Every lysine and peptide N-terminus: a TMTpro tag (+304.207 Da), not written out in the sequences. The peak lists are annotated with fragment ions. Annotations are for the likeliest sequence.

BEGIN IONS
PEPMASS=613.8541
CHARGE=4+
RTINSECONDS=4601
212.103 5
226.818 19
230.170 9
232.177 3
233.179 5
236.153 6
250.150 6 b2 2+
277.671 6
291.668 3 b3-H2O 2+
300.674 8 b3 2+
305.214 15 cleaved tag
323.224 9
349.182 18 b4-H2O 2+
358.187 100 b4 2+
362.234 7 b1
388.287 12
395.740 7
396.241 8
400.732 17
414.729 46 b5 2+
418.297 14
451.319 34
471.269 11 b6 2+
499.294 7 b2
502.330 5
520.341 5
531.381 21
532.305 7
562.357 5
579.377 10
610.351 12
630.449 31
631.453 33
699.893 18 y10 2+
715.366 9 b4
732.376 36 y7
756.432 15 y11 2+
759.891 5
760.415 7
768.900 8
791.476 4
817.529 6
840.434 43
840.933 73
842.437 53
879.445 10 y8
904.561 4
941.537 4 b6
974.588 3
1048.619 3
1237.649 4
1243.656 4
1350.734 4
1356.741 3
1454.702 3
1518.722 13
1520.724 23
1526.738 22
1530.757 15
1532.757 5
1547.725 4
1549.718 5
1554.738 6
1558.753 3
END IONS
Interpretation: GHTDLLISKFPFAANGR
Match confidence: 0.99
Other candidates: none
Formula: C100[13C]14H180N26[15N]4O29; Precursor mass error: -0.4 ppm; Bond coverage: 9 of 16; From protein: Dihydrolipoyl dehydrogenase (pdhD, Q6MPR7); Protein positions: 370-386; Observed mass: 2451.387 Da; Residues whose order the peaks leave open: S8-K9, P11-R17

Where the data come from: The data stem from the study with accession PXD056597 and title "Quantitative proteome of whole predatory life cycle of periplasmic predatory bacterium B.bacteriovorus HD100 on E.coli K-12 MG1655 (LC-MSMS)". The sample originates from Bdellovibrio bacteriovorus HD100. The proteins had been digested by trypsin. Instrument | Orbitrap Fusion Lumos.